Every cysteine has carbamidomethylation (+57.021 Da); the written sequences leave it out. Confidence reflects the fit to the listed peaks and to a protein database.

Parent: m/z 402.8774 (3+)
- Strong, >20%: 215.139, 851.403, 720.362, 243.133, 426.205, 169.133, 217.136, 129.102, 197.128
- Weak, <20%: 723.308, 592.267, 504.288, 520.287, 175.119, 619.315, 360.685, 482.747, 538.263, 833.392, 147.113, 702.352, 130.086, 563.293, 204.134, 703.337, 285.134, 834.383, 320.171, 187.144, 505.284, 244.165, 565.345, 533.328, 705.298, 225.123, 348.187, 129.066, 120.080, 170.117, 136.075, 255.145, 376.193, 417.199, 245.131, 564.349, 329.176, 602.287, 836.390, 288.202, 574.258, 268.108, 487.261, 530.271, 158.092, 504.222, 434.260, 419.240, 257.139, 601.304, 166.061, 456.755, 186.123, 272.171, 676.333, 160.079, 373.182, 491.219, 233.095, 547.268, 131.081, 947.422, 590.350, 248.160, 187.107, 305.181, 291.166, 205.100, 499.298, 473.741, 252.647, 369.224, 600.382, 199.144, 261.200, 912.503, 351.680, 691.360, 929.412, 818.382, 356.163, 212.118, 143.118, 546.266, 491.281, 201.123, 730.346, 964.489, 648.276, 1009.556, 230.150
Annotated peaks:
147.113: y1 +K
204.134: y2 +G
291.166: y3 +S
348.187: y4 +G
504.288: y5 +R
252.647: y5^2
619.315: y6 +D
720.362: y7 +T
360.685: y7^2
851.403: y8 +M
426.205: y8^2
964.489: y9 +I
482.747: y9^2
547.268: y10^2 +E
243.133: b2 +IE
487.261: b4 +IM
703.337: b6 +TD
129.102: y1-H2O
130.086: y1-NH3
186.123: y2-H2O
187.107: y2-NH3
601.304: y6-H2O
602.287: y6-NH3
702.352: y7-H2O
351.680: y7-H2O^2
833.392: y8-H2O
834.383: y8-NH3
417.199: y8-H2O^2
473.741: y9-H2O^2
538.263: y10-H2O^2
225.123: b2-H2O
215.139: a2
205.100: int. MT-CO
217.136: int. IM-CO
233.095: int. MT
245.131: int. IM
373.182: int. TDR
504.222: int. MTDR
Interpretation: IEIMTDRGSGK - 0.99
Modifications: none | Calculated monoisotopic mass: 1205.6074 Da | Neutral mass: 1205.610 Da | Residues whose order the peaks leave open: none

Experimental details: Sample from Homo sapiens. Experimental condition: clinical group: histologically normal; time: fetal; material: liver; extract: basic reversed-phase peptide fractionation; method: basic reversed-phase fractionation, LTQ Orbitrap Elite; fraction: 23. The technique used to fragment the peptides was HCD.